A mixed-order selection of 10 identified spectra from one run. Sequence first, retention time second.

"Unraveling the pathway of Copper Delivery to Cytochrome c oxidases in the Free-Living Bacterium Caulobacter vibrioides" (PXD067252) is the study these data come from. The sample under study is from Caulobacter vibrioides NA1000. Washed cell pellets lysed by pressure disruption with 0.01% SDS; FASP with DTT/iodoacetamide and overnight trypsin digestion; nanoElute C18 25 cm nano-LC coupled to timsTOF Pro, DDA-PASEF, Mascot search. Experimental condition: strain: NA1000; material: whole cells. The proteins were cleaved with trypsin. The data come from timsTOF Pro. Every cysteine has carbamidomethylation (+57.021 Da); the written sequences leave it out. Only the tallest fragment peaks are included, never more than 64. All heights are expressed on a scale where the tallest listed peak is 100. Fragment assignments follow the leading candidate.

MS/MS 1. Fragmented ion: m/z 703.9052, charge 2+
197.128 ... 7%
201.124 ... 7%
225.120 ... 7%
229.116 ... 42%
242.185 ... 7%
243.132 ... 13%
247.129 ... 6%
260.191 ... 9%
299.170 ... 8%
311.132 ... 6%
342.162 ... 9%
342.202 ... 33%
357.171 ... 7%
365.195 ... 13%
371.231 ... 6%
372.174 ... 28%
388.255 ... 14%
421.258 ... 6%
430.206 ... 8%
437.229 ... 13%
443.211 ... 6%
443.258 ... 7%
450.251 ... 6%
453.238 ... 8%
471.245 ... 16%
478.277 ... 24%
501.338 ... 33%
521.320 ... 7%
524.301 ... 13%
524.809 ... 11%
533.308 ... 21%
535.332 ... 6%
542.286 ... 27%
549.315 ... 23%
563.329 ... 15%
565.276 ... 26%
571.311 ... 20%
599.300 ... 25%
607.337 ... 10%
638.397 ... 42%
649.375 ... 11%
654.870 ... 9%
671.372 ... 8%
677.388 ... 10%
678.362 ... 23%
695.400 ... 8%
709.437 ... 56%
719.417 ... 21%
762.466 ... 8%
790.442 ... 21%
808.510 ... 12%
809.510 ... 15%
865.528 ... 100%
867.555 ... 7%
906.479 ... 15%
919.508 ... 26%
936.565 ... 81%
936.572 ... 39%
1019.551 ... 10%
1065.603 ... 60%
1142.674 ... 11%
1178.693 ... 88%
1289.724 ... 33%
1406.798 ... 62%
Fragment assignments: 388.255: y3 +QLK | 501.338: y4 +I | 638.397: y5 +H | 709.437: y6 +A | 808.510: y7 +V | 865.528: y8 +G | 936.565: y9 +A | 1065.603: y10 +E | 533.308: y10 2+ | 1178.693: y11 +I | 229.116: b2 +VE | 342.202: b3 +I | 471.245: b4 +E | 542.286: b5 +A | 599.300: b6 +G | 906.479: b9 +VAH | 1019.551: b10 +I | 242.185: y2-H2O | 371.231: y3-NH3 | 524.301: y10-H2O 2+ | 1289.724: y12-H2O | 453.238: b4-H2O | 201.124: a2 | 571.311: a6 | 695.400: precursor-NH3 2+ | 1406.798: precursor | 243.132: int. EI | 299.170: int. AGVA | 365.195: int. GVAH | 372.174: int. EIE | 421.258: int. VAHI | 443.211: int. EIEA
Suggested sequence: VEIEAGVAHIQLK (prob. 0.99)
RT (min): 34.8

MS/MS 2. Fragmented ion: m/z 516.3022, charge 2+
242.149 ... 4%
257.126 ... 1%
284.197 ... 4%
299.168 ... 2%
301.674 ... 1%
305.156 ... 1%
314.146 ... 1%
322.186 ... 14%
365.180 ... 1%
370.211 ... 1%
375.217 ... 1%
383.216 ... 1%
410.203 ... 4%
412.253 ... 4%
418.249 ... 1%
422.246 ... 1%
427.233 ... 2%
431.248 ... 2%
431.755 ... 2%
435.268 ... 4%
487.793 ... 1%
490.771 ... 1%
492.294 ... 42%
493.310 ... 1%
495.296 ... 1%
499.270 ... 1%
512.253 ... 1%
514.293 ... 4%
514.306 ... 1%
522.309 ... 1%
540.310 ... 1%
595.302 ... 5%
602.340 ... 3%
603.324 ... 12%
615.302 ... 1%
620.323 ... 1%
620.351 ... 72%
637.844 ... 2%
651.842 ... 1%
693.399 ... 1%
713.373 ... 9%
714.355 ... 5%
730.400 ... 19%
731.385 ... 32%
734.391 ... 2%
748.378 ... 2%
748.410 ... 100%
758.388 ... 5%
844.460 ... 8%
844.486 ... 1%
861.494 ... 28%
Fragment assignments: 322.186: y2 +FR | 435.268: y3 +L | 492.294: y4 +G | 620.351: y5 +Q | 748.410: y6 +Q | 861.494: y7 +I | 431.248: y7 2+ | 487.793: y8 2+ +L | 284.197: b3 +GLI | 412.253: b4 +Q | 540.310: b5 +Q | 305.156: y2-NH3 | 418.249: y3-NH3 | 603.324: y5-NH3 | 731.385: y6-NH3 | 844.460: y7-NH3 | 522.309: b5-H2O | 693.399: b7-NH3 | 242.149: int. IQ | 257.126: int. QQ | 299.168: int. QGL | 314.146: int. QQG
Suggested sequence: GLIQQGLFR (prob. 0.99)
RT (min): 37.1

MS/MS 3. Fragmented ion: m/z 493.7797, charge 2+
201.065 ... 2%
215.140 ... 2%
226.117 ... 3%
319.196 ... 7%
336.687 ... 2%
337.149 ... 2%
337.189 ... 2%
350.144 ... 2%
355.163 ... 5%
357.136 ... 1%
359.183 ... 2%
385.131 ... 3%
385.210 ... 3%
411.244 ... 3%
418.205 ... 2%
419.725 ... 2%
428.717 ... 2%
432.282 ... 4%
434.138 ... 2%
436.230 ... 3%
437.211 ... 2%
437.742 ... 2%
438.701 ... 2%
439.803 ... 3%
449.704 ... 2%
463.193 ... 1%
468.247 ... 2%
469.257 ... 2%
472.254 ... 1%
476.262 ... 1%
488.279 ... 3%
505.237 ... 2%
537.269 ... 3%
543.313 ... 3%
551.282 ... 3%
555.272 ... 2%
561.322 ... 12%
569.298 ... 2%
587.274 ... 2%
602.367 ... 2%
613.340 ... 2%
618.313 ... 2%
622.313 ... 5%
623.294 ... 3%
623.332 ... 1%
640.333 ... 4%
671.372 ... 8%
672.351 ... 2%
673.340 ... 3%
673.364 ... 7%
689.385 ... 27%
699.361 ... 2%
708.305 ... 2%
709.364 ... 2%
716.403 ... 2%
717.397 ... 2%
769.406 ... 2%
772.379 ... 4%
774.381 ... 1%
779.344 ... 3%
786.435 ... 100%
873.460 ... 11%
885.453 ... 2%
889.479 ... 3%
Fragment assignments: 319.196: y3 +TAK | 432.282: y4 +L | 561.322: y5 +E | 689.385: y6 +Q | 786.435: y7 +P | 873.460: y8 +S | 555.272: b5 | 769.406: b7 +LT | 543.313: y5-H2O | 671.372: y6-H2O | 672.351: y6-NH3 | 336.687: y6-NH3 2+ | 385.210: y7-NH3 2+ | 428.717: y8-NH3 2+ | 537.269: b5-H2O | 215.140: int. LT | 226.117: int. PQ | 337.149: int. PQE-H2O | 355.163: int. PQE | 468.247: int. PQEL
Suggested sequence: ISPQELTAK (prob. 0.99)
RT (min): 24.9

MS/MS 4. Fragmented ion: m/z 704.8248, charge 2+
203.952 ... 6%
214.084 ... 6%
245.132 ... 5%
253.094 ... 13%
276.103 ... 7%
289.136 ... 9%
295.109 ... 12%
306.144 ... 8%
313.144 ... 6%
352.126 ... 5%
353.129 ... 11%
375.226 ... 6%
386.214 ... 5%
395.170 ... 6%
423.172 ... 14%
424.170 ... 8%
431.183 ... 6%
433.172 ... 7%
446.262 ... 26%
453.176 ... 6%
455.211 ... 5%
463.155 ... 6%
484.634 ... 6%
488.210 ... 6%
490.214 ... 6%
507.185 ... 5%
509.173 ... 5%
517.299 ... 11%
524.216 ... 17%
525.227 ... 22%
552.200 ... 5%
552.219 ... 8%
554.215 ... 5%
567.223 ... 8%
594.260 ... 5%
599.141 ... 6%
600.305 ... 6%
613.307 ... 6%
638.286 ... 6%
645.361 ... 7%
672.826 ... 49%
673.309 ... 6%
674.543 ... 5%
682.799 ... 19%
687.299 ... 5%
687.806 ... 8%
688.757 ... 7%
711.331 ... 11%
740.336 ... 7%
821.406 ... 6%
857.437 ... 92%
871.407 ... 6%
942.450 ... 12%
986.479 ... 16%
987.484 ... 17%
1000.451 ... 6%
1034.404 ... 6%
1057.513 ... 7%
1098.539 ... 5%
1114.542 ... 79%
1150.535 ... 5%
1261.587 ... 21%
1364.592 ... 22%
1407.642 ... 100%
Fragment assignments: 375.226: y3 +IDK | 446.262: y4 +A | 517.299: y5 +A | 645.361: y6 +Q | 857.437: y8 +PD | 986.479: y9 +E | 1057.513: y10 +A | 1114.542: y11 +G | 1261.587: y12 +M(ox) | 295.109: b2 +FM(ox) | 352.126: b3 +G | 423.172: b4 +A | 552.219: b5 +E | 524.216: a5 | 672.826: precursor-CH4SO 2+ | 276.103: int. M(ox)GA | 987.484: y9 isotope
Suggested sequence: FM(ox)GAEPDQAAIDK (prob. 0.99)
RT (min): 23.7

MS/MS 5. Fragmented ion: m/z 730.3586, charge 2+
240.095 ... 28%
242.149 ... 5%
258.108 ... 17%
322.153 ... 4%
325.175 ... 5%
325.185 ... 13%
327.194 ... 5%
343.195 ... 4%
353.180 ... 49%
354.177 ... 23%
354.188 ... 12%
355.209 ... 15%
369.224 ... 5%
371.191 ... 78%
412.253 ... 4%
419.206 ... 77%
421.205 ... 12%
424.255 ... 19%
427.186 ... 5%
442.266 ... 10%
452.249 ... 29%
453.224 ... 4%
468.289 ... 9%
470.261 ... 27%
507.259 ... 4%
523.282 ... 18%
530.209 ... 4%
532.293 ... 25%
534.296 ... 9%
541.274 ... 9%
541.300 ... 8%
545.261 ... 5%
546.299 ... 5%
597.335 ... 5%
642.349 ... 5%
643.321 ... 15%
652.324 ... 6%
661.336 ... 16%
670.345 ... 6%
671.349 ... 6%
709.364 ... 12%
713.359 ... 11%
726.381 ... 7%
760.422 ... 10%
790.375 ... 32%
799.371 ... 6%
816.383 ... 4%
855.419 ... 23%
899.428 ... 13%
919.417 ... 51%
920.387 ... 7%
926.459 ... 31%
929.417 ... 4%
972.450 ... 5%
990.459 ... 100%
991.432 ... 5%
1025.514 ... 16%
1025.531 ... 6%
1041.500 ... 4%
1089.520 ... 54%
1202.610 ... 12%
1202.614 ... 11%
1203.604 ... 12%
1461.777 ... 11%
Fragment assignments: 322.153: y2 +M(ox)R | 419.206: y3 +P | 532.293: y4 +L | 661.336: y5 +E | 790.375: y6 +E | 919.417: y7 +E | 990.459: y8 +A | 1089.520: y9 +V | 545.261: y9 2+ | 1202.610: y10 +L | 258.108: b2 +EQ | 371.191: b3 +L | 470.261: b4 +V | 541.300: b5 +A | 670.345: b6 +E | 799.371: b7 +E | 1041.500: b9 +EL | 355.209: y3-CH4SO | 468.289: y4-CH4SO | 597.335: y5-CH4SO | 643.321: y5-H2O | 726.381: y6-CH4SO | 855.419: y7-CH4SO | 926.459: y8-CH4SO | 972.450: y8-H2O | 240.095: b2-H2O | 353.180: b3-H2O | 452.249: b4-H2O | 523.282: b5-H2O | 652.324: b6-H2O | 343.195: a3 | 442.266: a4 | 242.149: int. QL | 412.253: int. QLVA | 1203.604: y10 isotope
Suggested sequence: EQLVAEEELPM(ox)R (prob. 0.99)
RT (min): 30.5

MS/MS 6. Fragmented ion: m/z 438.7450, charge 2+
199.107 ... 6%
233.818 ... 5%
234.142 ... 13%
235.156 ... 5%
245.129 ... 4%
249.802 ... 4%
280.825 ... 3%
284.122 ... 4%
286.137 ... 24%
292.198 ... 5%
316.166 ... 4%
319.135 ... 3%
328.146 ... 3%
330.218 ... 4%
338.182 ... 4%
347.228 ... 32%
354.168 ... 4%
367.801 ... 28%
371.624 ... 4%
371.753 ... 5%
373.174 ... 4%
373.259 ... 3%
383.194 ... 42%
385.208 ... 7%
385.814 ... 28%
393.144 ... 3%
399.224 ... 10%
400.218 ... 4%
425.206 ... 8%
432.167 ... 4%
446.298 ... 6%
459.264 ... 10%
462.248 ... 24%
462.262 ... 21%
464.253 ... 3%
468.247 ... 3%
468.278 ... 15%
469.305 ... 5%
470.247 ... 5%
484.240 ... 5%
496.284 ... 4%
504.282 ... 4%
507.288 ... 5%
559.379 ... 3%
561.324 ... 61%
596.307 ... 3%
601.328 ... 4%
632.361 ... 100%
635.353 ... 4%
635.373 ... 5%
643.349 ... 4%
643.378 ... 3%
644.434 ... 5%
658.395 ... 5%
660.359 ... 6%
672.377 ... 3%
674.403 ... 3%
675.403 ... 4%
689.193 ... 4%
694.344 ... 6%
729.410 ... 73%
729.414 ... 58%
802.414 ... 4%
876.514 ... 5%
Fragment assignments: 234.142: y2 +SK | 347.228: y3 +L | 462.262: y4 +D | 561.324: y5 +V | 632.361: y6 +A | 729.414: y7 +P | 245.129: b2 +FP | 316.166: b3 +A | 643.349: b6 +VDL | 383.194: int. PAVD | 399.224: int. AVDL
Suggested sequence: FPAVDLSK (prob. 0.99)
RT (min): 32.1

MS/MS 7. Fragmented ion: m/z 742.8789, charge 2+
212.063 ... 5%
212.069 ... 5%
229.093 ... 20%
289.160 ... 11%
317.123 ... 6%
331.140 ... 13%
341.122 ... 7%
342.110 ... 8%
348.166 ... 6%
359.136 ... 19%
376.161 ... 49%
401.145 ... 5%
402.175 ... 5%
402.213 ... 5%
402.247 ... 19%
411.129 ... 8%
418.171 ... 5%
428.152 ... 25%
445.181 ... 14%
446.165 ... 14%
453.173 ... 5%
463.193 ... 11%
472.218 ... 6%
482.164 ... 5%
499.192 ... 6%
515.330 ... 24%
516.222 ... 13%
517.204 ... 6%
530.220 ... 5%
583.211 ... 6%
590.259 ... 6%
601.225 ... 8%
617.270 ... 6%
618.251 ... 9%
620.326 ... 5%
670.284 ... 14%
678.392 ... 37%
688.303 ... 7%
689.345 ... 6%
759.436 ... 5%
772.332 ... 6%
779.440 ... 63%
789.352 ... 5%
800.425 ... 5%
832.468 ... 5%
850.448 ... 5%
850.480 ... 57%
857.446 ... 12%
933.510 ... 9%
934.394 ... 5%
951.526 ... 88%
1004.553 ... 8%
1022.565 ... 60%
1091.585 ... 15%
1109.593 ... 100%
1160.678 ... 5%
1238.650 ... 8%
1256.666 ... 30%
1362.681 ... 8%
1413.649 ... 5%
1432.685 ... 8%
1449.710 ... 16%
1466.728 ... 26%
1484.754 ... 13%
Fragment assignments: 289.160: y2 +NR | 402.247: y3 +L | 515.330: y4 +L | 678.392: y5 +Y | 779.440: y6 +T | 850.480: y7 +A | 951.526: y8 +T | 1022.565: y9 +A | 1109.593: y10 +S | 1256.666: y11 +F | 229.093: b2 +NN | 376.161: b3 +F | 463.193: b4 +S | 832.468: y7-H2O | 933.510: y8-H2O | 1004.553: y9-H2O | 1091.585: y10-H2O | 1238.650: y11-H2O | 620.326: y11-NH3 2+ | 212.069: b2-NH3 | 359.136: b3-NH3 | 445.181: b4-H2O | 446.165: b4-NH3 | 516.222: b5-H2O | 517.204: b5-NH3 | 617.270: b6-H2O | 618.251: b6-NH3 | 688.303: b7-H2O | 789.352: b8-H2O | 348.166: a3 | 1484.754: precursor
Suggested sequence: NNFSATATYLLNR (prob. 0.99)
RT (min): 37.8

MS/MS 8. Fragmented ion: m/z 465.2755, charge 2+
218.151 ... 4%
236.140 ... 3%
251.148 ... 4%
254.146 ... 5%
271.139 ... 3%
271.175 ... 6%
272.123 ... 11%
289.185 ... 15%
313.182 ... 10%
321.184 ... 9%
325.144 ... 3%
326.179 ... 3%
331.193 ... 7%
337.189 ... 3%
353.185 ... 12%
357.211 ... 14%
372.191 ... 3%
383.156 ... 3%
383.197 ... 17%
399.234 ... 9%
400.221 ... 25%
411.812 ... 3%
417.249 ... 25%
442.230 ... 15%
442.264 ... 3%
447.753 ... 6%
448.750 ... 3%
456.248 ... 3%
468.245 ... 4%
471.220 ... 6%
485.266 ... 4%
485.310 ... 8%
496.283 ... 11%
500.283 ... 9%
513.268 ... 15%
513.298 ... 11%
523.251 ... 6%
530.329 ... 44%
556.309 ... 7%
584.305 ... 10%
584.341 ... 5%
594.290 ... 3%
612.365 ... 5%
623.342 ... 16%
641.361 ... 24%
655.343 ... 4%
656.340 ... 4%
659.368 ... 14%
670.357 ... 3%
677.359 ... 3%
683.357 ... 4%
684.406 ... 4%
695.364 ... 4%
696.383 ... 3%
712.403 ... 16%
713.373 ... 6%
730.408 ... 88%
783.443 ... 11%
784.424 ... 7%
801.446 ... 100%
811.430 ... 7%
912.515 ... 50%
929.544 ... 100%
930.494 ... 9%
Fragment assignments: 218.151: y2 +AK | 289.185: y3 +A | 417.249: y4 +Q | 530.329: y5 +I | 659.368: y6 +E | 730.408: y7 +A | 801.446: y8 +A | 271.175: b3 +KAA | 400.221: b4 +E | 513.298: b5 +I | 641.361: b6 +Q | 321.184: b6 2+ | 712.403: b7 +A | 783.443: b8 +A | 399.234: y4-H2O | 713.373: y7-NH3 | 784.424: y8-NH3 | 254.146: b3-NH3 | 383.197: b4-NH3 | 496.283: b5-NH3 | 623.342: b6-H2O | 695.364: b7-NH3 | 485.310: a5 | 684.406: a7 | 929.544: precursor | 271.139: int. QAA | 272.123: int. AAE | 442.230: int. AEIQ
Suggested sequence: KAAEIQAAK (prob. 0.99)
RT (min): 11.6

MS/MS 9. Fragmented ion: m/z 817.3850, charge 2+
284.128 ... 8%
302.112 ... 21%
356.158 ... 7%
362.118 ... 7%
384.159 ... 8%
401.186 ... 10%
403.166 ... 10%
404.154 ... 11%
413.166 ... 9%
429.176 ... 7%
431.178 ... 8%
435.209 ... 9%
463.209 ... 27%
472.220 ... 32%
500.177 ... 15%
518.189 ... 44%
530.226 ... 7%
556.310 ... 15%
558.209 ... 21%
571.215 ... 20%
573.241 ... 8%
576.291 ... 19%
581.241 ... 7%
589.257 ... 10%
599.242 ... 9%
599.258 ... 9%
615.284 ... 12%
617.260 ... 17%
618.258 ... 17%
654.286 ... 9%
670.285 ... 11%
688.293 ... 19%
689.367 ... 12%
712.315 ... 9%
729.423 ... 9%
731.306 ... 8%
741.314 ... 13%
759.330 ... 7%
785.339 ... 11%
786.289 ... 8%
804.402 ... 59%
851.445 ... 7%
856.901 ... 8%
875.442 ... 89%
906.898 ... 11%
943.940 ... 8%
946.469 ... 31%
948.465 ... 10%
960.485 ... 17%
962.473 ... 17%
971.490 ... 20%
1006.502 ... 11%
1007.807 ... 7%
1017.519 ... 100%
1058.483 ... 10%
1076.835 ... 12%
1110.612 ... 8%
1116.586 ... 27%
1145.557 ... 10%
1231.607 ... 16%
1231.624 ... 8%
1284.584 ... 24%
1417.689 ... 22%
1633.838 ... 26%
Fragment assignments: 463.209: y3 +CQR | 576.291: y4 +I | 689.367: y5 +L | 804.402: y6 +D | 875.442: y7 +A | 946.469: y8 +A | 1017.519: y9 +A | 1116.586: y10 +V | 1231.607: y11 +D | 1417.689: y12 +W | 403.166: b3 +SEW | 518.189: b4 +D | 617.260: b5 +V | 688.293: b6 +A | 759.330: b7 +A | 1058.483: b10 +ADL | 500.177: b4-H2O | 599.242: b5-H2O | 670.285: b6-H2O | 741.314: b7-H2O | 302.112: int. WD | 472.220: int. WDVA | 530.226: int. EWDV
Suggested sequence: SEWDVAAADLICQR (prob. 0.99)
RT (min): 40.4

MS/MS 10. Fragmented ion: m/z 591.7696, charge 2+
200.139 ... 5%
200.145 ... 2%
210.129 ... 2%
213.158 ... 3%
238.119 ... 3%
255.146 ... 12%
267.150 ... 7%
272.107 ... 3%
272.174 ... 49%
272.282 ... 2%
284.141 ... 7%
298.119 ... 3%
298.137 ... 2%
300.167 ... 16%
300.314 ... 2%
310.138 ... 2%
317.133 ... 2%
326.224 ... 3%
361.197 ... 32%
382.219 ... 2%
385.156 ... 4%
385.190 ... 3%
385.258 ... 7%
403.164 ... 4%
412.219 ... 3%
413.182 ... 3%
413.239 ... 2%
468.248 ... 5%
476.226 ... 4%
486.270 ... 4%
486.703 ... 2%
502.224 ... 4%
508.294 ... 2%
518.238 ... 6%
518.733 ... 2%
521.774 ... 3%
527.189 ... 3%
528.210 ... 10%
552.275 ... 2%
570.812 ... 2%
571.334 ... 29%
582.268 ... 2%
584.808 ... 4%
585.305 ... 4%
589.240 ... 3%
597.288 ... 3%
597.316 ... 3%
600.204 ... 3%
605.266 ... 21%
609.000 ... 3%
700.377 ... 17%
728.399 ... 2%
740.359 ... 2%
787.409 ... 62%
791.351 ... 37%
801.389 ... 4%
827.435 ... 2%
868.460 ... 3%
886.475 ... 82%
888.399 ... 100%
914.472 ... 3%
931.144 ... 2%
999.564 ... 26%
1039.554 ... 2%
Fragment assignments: 361.197: y2 +WR | 476.226: y3 +D | 605.266: y4 +E | 791.351: y5 +W | 888.399: y6 +P | 518.238: y7 2+ +F | 267.150: a2 | 413.182: int. PWE | 528.210: int. PWED
Suggested sequence: FFPWEDWR (prob. 0.99)
RT (min): 43.9